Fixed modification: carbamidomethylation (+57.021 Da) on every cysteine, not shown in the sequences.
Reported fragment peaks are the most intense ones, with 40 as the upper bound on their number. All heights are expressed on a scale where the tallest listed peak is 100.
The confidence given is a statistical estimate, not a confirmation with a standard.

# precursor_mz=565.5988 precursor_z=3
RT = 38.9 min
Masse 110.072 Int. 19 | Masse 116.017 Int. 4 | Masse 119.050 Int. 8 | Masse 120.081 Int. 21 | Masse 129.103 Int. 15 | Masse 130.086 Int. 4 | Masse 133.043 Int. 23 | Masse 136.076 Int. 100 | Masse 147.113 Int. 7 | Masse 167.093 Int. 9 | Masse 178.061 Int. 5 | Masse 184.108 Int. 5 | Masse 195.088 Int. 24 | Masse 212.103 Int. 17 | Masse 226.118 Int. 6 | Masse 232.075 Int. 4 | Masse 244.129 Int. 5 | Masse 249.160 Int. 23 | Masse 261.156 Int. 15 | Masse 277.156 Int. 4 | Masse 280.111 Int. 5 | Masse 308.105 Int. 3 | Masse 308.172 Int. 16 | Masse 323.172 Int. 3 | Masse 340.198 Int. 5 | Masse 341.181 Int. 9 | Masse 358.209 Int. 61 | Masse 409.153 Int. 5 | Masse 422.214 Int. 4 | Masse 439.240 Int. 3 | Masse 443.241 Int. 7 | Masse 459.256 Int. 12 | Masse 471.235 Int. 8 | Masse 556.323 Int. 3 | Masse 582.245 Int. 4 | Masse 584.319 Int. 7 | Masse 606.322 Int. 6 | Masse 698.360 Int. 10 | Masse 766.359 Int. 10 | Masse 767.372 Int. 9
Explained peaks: 147.113 y1, 261.156 y2, 358.209 y3, 459.256 y4, 606.322 y5, 766.359 y6, 277.156 b2, 471.235 b4, 584.319 b5, 698.360 b6, 129.103 y1-18, 130.086 y1-17, 244.129 y2-17, 340.198 y3-18, 341.181 y3-17, 249.160 a2, 443.241 a4, 556.323 a5, 167.093 internal GH-28, 184.108 internal PN-28, 195.088 internal GH, 212.103 internal PN, 232.075 internal CA, 280.111 internal CF-28, 308.105 internal CF, 308.172 internal LGH, 409.153 internal CFT, 422.214 internal GHIN, 110.072 Imm-H, 120.081 Imm-F, 133.043 Imm-C(cam), 136.076 Imm-Y
Ranked matches:
* YLGHINCACFTPNK, near certain
Chemical formula: C74H111N21O21S2
Mass error: +2.4 ppm
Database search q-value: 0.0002
Protein match: (R)-2-hydroxyglutaryl-CoA dehydratase subunit beta (TPE_0431, S5ZK33)
Residues: 331-344
Measured neutral mass: 1693.775 Da
Residues whose order the peaks leave open: Y1-L2, G3-H4, C7-A8

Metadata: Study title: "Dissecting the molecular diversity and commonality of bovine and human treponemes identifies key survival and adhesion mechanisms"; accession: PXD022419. The enzyme used for digestion was trypsin. Data acquired on Q Exactive.